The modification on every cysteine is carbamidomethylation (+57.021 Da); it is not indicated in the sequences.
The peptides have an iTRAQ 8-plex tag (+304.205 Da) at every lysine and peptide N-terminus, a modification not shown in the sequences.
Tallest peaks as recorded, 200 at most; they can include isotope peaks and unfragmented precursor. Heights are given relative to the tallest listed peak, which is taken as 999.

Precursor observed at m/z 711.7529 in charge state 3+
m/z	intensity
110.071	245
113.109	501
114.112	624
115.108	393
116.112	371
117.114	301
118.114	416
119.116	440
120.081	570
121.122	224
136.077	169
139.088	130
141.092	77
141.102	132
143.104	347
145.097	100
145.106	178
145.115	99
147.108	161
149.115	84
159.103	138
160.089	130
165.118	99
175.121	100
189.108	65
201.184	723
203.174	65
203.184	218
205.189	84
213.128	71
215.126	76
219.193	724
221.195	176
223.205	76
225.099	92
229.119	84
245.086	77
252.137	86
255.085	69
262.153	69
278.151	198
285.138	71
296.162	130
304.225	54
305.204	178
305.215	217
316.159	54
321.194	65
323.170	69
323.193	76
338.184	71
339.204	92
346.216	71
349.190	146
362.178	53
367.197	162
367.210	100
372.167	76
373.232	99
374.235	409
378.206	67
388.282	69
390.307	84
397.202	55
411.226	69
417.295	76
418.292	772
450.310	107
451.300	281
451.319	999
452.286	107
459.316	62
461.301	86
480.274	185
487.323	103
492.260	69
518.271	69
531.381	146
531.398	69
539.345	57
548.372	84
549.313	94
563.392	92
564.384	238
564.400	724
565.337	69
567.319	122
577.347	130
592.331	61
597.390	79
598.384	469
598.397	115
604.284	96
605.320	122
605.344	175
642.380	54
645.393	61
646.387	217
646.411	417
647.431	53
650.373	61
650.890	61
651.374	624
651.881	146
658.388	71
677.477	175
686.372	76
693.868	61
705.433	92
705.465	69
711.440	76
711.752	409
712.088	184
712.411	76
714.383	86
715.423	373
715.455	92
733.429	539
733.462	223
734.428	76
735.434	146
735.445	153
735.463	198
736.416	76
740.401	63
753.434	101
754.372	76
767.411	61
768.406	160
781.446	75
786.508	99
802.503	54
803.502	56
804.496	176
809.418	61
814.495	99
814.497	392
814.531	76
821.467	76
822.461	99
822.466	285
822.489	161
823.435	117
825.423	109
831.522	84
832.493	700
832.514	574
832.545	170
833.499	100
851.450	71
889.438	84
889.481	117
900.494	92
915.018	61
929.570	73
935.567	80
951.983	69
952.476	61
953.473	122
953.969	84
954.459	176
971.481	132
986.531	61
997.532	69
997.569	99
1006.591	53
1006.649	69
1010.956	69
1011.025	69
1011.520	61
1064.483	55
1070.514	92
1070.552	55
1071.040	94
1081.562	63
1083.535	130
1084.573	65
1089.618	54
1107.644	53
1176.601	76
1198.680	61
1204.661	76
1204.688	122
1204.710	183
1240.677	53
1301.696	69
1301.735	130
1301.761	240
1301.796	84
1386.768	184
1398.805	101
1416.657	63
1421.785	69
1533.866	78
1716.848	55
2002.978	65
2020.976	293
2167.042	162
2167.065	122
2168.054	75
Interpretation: LLDSVPPTAISHFK, firm, 99%
Mods: only the fixed ones | Elemental formula: C85[13C]14H161N23[15N]2O26 | Precursor mass error: -4.0 ppm | Bonds covered: 13 of 13 | Protein: Nucleolar RNA helicase 2 (Ddx21, Q9JIK5) | Protein's organism: Mus musculus | Measured neutral mass: 2132.237 Da | Stretches of unproven order: none
Fragment annotation:
110.07,Imm-H
113.11,tag reporter
114.11,tag reporter
115.11,tag reporter
116.11,tag reporter
117.11,tag reporter
118.11,tag reporter
119.12,tag reporter
121.12,tag reporter
278.15,int(PPT-18)
296.16,int(PPT)
305.22,tag ion
338.18,int(ISH)
367.20,int(PPTA)
372.17,int(SHF)
390.31,a_1
418.29,b_1
451.32,y_1
531.38,b_2
598.38,y_2
642.38,y_9-18^2+
646.41,b_3
651.37,y_9^2+
651.88,y_9^2+ 13C
711.75,prec^3+
712.09,prec^3+ 13C
715.42,b_4-18
733.43,b_4
734.43,b_4 13C
735.43,y_11-18^2+
735.45,y_3
814.50,b_5-18
822.47,y_4
832.51,b_5
929.57,b_6
935.57,y_5
1006.59,y_6
1089.62,y_7-18
1107.64,y_7
1198.68,b_9
1204.71,y_8
1301.76,y_9
1398.81,b_11

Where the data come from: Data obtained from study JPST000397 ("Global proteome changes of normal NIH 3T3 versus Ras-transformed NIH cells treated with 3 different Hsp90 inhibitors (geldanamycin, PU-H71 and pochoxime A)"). The biological material was derived from Mus musculus. Experimental condition: material: cultured fibroblast cells; time: 24 h treatment; medium: DMEM with 10% fetal bovine serum; mixed in run: normal NIH-3T3 and Ras-transformed NIH-3T3 cells treated with vehicle (DMSO), geldanamycin, PU-H71 or pochoxime A. Peptides were produced with trypsin as the protease. The peptides were measured on TripleTOF 5600.